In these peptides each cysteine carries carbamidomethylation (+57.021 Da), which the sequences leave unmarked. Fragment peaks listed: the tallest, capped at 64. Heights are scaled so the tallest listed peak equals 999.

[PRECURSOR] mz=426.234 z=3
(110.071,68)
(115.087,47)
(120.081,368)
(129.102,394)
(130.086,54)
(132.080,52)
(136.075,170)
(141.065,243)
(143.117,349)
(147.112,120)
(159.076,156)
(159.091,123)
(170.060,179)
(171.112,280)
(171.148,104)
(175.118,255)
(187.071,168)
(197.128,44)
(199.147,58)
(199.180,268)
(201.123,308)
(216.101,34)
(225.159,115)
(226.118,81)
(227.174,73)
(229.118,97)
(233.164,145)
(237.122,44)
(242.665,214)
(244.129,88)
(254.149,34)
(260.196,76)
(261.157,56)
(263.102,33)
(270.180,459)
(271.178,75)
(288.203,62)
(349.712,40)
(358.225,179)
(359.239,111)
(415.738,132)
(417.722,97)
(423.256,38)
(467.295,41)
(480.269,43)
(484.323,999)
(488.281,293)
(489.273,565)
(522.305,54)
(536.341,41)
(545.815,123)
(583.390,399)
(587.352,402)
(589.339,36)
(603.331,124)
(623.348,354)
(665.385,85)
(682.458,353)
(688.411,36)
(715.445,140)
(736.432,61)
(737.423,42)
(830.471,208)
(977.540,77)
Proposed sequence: ADIFDKVEALR
Probability correct: 99%
Modified residues: none
Calculated mass: 1275.6823 Da
Backbone bonds with an ion: 10 of 10
Measured neutral mass: 1275.680 Da
Order taken from the database: none
Peak assignments:
- y1+, 175.12
- y2+, 288.20
- y3+, 359.24
- y4+, 488.28
- y5+, 587.35
- y6+, 715.45
- y6++, 358.23
- y7+, 830.47
- y7++, 415.74
- y8+, 977.54
- y8++, 489.27
- y9++, 545.82
- y10++, 603.33
- b2+, 187.07
- y2-NH3+, 271.18
- y6-NH3++, 349.71
- y8-H2O++, 480.27
- a2+, 159.08
- imm. F, 120.08
Likely interfering peptide: GLVVPVLR/2 at m/z 426.79, with b2+ 171.11, b3+ 270.18, y4+ 484.32, y5+ 583.39, y6+ 682.46

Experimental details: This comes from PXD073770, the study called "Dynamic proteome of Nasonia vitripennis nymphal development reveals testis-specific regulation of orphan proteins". Sample species: Nasonia vitripennis. The proteins had been digested by trypsin. These spectra were measured on Q Exactive HF.